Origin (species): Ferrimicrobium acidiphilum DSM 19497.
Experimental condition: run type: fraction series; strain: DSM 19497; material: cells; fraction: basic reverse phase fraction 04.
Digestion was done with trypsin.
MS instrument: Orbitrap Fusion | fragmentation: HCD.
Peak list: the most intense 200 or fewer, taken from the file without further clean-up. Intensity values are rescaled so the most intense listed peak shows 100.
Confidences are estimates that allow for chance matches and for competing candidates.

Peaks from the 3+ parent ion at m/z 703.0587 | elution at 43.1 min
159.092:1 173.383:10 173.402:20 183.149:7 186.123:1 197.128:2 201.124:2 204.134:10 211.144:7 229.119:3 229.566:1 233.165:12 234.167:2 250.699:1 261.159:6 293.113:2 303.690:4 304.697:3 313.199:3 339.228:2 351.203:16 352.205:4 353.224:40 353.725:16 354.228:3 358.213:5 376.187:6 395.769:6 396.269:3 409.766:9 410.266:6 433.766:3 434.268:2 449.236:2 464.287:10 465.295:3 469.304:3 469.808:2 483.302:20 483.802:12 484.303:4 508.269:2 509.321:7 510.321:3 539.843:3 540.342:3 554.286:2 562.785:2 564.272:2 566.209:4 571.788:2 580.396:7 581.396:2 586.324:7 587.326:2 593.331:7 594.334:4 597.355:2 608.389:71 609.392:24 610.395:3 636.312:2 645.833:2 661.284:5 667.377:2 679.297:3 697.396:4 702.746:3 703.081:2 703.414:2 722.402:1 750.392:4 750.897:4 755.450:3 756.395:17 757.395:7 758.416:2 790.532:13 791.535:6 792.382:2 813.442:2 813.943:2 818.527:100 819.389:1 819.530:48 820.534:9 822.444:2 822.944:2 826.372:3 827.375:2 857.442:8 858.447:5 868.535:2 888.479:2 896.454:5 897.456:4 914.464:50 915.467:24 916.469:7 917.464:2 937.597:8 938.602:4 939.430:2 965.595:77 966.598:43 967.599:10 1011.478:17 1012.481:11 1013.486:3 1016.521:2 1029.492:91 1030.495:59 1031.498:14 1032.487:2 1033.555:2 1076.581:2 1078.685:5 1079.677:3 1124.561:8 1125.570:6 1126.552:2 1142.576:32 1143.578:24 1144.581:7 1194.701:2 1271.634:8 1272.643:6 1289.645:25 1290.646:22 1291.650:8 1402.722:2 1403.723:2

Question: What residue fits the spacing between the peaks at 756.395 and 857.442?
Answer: The spacing comes out at 101.047. That corresponds to threonine (T), residue mass 101.048.

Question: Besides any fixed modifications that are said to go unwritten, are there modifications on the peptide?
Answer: Modifications to report: none.

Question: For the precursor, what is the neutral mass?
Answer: In daltons, 2106.154, from (m/z − 1.00728) × 3.

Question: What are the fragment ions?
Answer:
204.134 y2
351.203 y3
464.287 y4
593.331 y5
756.395 y6
857.442 y7
914.464 y8
1029.492 y9
1142.576 y10
571.788 y10 2+
1289.645 y11
1402.722 y12
750.392 y13 2+
313.199 b3
509.321 b5
608.389 b6
353.224 b7 2+
818.527 b8
409.766 b8 2+
965.595 b9
483.302 b9 2+
1078.685 b10
539.843 b10 2+
597.355 b11 2+
822.444 b15 2+
186.123 y2-H2O
896.454 y8-H2O
1011.478 y9-H2O
1124.561 y10-H2O
562.785 y10-H2O 2+
1271.634 y11-H2O
813.442 b15-H2O 2+
580.396 a6
790.532 a8
937.597 a9
183.149 int(PI-CO)
197.128 int(PV)
201.124 int(ID-CO)
211.144 int(PI)
229.119 int(ID)
233.165 int(IF-CO)
261.159 int(IF)
293.113 int(YE)
358.213 int(PIF)
376.187 int(FID)
586.324 int(PIFID)
234.167 int(IF-CO) 13C
352.205 y3 13C
353.725 b7 2+ 13C
354.228 b7 2+ 13C2
410.266 b8 2+ 13C
465.295 y4 13C
483.802 b9 2+ 13C
484.303 b9 2+ 13C2
510.321 b5 13C
540.342 b10 2+ 13C
581.396 a6 13C
587.326 int(PIFID) 13C
594.334 y5 13C
609.392 b6 13C
610.395 b6 13C2
750.897 y13 2+ 13C
757.395 y6 13C
791.535 a8 13C
813.943 b15-H2O 2+ 13C
819.530 b8 13C
820.534 b8 13C2
822.944 b15 2+ 13C
858.447 y7 13C
897.456 y8-H2O 13C
915.467 y8 13C
916.469 y8 13C2
917.464 y8 13C3
938.602 a9 13C
966.598 b9 13C
967.599 b9 13C2
1012.481 y9-H2O 13C
1013.486 y9-H2O 13C2
1030.495 y9 13C
1031.498 y9 13C2
1125.570 y10-H2O 13C
1143.578 y10 13C
1144.581 y10 13C2
1272.643 y11-H2O 13C
1290.646 y11 13C
1291.650 y11 13C2
1403.723 y12 13C

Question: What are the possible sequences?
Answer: VGRPVVPIFIDGTYEIFGK
Match confidence: 99%
Competing matches: -